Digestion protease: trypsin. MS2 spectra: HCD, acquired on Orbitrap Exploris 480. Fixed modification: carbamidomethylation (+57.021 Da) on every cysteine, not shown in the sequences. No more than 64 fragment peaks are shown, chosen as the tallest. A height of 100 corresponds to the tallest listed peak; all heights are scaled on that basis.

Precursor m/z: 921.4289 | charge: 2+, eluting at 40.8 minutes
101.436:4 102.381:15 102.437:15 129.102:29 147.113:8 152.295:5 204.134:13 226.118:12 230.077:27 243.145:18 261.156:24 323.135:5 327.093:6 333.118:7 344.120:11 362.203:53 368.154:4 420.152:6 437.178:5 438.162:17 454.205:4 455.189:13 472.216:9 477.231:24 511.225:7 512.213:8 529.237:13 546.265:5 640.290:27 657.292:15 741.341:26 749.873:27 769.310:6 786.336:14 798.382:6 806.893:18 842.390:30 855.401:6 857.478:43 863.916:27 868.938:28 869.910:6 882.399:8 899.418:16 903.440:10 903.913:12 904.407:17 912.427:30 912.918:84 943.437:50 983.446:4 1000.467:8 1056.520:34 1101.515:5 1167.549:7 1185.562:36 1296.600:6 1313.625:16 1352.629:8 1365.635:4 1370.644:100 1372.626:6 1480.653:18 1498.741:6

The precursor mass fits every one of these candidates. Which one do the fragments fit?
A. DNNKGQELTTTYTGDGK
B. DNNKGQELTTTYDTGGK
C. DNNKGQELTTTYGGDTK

DNNKGQELTTTYDTGGK, labeled B. b and y ion matches: 25 for A, 28 for B and 24 for C.

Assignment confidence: 99%
Fragment ions:
1370.644	y13
912.918	precursor-17^2+
362.203	y4
943.437	y9
1185.562	y11
1056.520	y10
842.390	y8
912.427	precursor-18^2+
129.102	y1-18
230.077	b2
749.873	y14^2+
863.916	y16^2+
640.290	y6
741.341	y7
477.231	y5
261.156	y3
243.145	y3-18
806.893	y15^2+
1480.653	b13
899.418	b8
1313.625	y12
657.292	b6
786.336	b7
204.134	y2
455.189	b4-17
529.237	b5
344.120	b3
472.216	b4
147.113	y1
512.213	b5-17
1352.629	y13-18
882.399	b8-17
1000.467	b9
1167.549	y11-18
511.225	b5-18
1296.600	y12-17
327.093	b3-17
798.382	y15-17^2+
769.310	b7-17
1498.741	y14
855.401	y16-17^2+
1101.515	b10
983.446	b9-17
1365.635	b12
454.205	b4-18